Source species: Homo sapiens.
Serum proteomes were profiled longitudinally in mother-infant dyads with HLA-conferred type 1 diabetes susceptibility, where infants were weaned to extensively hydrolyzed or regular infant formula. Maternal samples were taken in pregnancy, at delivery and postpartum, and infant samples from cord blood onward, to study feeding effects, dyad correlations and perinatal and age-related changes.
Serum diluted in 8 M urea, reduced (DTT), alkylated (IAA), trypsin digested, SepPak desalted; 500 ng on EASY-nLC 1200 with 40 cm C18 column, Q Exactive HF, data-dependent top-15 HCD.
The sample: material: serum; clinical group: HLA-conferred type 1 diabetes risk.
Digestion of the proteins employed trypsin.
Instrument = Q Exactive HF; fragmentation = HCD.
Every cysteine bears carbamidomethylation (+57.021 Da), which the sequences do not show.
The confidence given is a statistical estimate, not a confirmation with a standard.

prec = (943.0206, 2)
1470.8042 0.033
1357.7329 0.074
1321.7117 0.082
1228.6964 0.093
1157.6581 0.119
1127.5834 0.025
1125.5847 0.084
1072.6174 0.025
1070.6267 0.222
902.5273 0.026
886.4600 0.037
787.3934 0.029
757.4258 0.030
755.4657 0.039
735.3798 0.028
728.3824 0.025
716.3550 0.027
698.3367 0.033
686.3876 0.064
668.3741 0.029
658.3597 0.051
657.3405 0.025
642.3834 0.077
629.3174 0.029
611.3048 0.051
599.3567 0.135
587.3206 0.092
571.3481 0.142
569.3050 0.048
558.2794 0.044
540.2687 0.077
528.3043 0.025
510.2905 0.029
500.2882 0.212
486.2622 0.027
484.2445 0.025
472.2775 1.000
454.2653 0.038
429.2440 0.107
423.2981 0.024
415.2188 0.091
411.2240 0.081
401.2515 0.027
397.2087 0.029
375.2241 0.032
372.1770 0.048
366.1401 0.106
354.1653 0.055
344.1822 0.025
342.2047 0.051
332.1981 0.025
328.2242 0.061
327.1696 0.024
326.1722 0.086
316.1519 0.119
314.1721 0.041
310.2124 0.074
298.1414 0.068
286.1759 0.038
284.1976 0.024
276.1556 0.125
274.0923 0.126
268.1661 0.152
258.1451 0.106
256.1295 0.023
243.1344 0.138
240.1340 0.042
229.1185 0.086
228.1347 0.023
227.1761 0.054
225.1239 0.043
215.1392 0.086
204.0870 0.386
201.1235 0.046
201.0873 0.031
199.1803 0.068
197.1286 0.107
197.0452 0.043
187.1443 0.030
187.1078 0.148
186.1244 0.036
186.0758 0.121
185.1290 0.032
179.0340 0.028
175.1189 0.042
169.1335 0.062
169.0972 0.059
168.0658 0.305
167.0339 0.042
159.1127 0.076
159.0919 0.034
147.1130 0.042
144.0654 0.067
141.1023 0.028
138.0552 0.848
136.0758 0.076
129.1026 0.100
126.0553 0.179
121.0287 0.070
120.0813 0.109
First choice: VSVQ(+0.98)LEASPAFLAVPVEK
Confidence in the match: 0.99
PTMs: deamidation on Q4
Explained intensity: 45%
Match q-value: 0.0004
Source protein: Alpha-2-macroglobulin (A2M, P01023)
Residues the ladder does not order: V1-S2, P9-A10
Annotation:
147.1130 → y1
276.1556 → y2
375.2241 → y3
472.2775 → y4
571.3481 → y5
642.3834 → y6
755.4657 → y7
902.5273 → y8
1070.6267 → y10
1157.6581 → y11
1228.6964 → y12
1357.7329 → y13
187.1078 → b2
286.1759 → b3
415.2188 → b4
528.3043 → b5
657.3405 → b6
728.3824 → b7
129.1026 → y1-H2O
258.1451 → y2-H2O
454.2653 → y4-H2O
169.0972 → b2-H2O
268.1661 → b3-H2O
397.2087 → b4-H2O
510.2905 → b5-H2O
159.1127 → a2
256.1295 → internal-ASP
284.1976 → internal-LAV
298.1414 → internal-SVQ(+0.98)-H2O
314.1721 → internal-LEA
316.1519 → internal-SVQ(+0.98)
326.1722 → internal-PVE
332.1981 → internal-AFL
342.2047 → internal-VQ(+0.98)L
354.1653 → internal-Q(+0.98)LE-H2O
372.1770 → internal-Q(+0.98)LE
500.2882 → internal-PAFLA
599.3567 → internal-PAFLAV
120.0813 → imm. F